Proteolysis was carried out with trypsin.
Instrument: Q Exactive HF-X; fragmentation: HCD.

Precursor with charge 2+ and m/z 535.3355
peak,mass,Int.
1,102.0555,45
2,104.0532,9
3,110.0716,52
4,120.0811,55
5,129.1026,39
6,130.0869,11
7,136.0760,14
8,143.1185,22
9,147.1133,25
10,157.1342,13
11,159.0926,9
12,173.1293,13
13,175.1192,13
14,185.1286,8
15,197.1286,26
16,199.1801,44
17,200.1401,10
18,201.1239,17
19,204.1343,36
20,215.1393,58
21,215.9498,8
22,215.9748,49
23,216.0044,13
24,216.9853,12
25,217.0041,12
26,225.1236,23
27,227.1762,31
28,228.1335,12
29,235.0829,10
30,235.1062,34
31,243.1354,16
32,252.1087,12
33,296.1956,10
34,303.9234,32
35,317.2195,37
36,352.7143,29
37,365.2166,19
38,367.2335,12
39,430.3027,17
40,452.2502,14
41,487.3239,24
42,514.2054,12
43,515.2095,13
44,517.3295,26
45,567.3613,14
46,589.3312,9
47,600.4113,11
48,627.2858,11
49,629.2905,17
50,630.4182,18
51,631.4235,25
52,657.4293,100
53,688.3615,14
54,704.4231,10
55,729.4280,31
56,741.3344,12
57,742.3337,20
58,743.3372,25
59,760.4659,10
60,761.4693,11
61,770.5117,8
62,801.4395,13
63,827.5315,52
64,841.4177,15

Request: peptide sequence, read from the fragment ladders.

From precursor m/z 535.3355 and charge 2+, the neutral mass comes to 1068.656 Da.

The y ions, taken from the C-terminus, build up from water plus a proton (19.018):
y1 147.1133: +128.0955 = K
y3 317.2195: +170.1062 = a gap that could be A + V, or G + L/I
y4 430.3027: +113.0832 = L/I
y5 487.3239: +57.0212 = G
y6 600.4113: +113.0874 = L/I
y7 657.4293: +57.0180 = G
y8 770.5117: +113.0824 = L/I
y9 827.5315: +57.0198 = G
From the final y ion to the full peptide (MH+): 242.13 = a gap that could be E + L/I, or K + N

Together the steps give [gap 242.13]GLGLGL[gap 170.1062]K, with each open stretch written as its mass. L is written for L/I.

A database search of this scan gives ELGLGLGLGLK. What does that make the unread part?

Gap 242.13 -> EL (242.127)
Gap 170.1062 -> GL (170.106)
The whole peptide comes to 1068.654 Da, against 1068.656 measured.

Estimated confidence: 99%
Assigned peaks: 102.0555 a1, 129.1026 y1-H2O, 130.0869 y1-NH3, 147.1133 y1, 215.1393 a2, 225.1236 b2-H2O, 228.1335 int. GLG, 243.1354 b2, 317.2195 y3, 430.3027 y4, 452.2502 b5-H2O, 487.3239 y5, 600.4113 y6, 657.4293 y7, 770.5117 y8, 827.5315 y9